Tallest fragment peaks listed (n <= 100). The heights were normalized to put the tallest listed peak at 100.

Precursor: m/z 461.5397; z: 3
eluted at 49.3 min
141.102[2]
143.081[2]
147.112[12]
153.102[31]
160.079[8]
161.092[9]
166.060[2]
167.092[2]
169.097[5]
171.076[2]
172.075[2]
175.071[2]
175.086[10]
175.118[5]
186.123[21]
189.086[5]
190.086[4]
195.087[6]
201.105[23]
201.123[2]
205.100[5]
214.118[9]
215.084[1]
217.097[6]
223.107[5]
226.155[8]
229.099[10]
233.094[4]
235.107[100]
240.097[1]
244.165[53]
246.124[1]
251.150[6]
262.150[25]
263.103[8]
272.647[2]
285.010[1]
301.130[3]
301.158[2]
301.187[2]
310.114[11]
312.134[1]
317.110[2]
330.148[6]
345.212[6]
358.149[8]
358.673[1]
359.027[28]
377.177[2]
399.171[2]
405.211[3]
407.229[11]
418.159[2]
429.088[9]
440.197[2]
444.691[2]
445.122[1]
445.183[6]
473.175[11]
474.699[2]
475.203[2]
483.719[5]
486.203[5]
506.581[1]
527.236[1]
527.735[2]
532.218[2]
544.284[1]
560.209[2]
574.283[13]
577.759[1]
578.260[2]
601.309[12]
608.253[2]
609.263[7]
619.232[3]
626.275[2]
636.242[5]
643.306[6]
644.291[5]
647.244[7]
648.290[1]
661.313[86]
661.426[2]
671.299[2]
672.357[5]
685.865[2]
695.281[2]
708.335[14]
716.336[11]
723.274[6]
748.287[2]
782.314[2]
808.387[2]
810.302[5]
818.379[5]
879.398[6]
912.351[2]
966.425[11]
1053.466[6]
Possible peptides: {"PMTSSYDGHYPK": "confident, 99%"}
Elemental formula: C61H87N15O20S
Calculated monoisotopic mass: 1381.5973 Da
Cleavages seen: 10 of 11
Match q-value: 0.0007
From protein: ATP-dependent RNA helicase (rhlB, Q6MHS8)
Measured neutral mass: 1381.597 Da
Residues the ladder does not order: P1-M2
Fragment assignments: 147.11: y1+, 244.17: y2+, 407.23: y3+, 544.28: y4+, 272.65: y4++, 601.31: y5+, 301.16: y5++, 716.34: y6+, 358.67: y6++, 879.40: y7+, 440.20: y7++, 966.43: y8+, 483.72: y8++, 1053.47: y9+, 527.24: y9++, 577.76: y10++, 229.10: b2+, 330.15: b3+, 226.16: y2-H2O+, 475.20: y8-NH3++, 312.13: b3-H2O+, 399.17: b4-H2O+, 486.20: b5-H2O+, 201.11: a2+, 310.11: internal-DGH, 358.15: internal-GHY, 473.18: internal-YDGH, 527.74: y9++ isotope, 578.26: y10++ isotope

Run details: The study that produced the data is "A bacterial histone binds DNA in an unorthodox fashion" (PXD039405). Sample details: organism: Bdellovibrio bacteriovorus; material: cells; extract: whole cell extract; method: Q Exactive, HCD, 120 min gradient. The peptides come from proteins digested with trypsin. MS2 fragmentation method: HCD.